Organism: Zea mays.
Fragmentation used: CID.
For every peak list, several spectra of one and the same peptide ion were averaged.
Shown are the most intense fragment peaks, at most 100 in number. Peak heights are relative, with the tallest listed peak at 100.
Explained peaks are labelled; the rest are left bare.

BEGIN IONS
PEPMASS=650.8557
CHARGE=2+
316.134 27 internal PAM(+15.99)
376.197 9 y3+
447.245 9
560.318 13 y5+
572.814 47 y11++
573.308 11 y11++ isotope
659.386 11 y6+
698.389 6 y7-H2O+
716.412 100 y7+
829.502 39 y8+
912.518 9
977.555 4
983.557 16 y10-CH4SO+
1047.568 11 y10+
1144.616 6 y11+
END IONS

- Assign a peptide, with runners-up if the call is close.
  GVPAM(+15.99)IGVLASNR (confident)